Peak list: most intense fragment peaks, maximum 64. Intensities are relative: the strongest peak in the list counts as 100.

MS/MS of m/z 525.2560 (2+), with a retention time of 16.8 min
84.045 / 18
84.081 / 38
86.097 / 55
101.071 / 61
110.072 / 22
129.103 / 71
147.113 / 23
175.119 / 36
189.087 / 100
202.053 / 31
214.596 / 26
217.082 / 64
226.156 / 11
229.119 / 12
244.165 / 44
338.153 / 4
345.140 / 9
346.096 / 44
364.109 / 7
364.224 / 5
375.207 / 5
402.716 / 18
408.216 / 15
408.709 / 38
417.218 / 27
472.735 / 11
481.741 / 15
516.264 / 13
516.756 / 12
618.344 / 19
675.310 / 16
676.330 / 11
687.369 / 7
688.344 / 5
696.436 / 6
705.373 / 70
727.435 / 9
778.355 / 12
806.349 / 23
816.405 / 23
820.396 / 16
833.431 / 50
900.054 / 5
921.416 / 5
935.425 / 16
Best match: SEQSSRMPK
P(correct): 99%
Elemental formula: C41H72N14O16S; Precursor error: +0.3 ppm; Intensity explained: 69%; Backbone bonds with an ion: 7 of 8; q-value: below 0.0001; From protein: Treacle protein (Tcof1, O08784); Protein positions: 923-931; Precursor neutral mass: 1048.497 Da
Assigned peaks: immonium E-H2O 84.045; immonium K-NH3 84.081; immonium Q 101.071; y1-H2O+ 129.103; y1+ 147.113; a2+ 189.087; b2+ 217.082; y2-H2O+ 226.156; y2+ 244.165; b6++ 338.153; b3+ 345.140; y3+ 375.207; y7-H2O++ 408.216; y7-NH3++ 408.709; y7++ 417.218; y8-H2O++ 472.735; y8++ 481.741; y5+ 618.344; b6+ 675.310; y6-H2O+ 687.369; y6-NH3+ 688.344; y6+ 705.373; a7+ 778.355; b7+ 806.349; y7-NH3+ 816.405; y7+ 833.431

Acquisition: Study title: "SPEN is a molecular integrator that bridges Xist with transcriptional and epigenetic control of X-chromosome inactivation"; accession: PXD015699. Taxon: Mus musculus. Experimental condition: material: nuclear extract; extract: GFP-trap immunoprecipitate. Enzyme: trypsin. Instrument and fragmentation method: Q Exactive HF-X, HCD.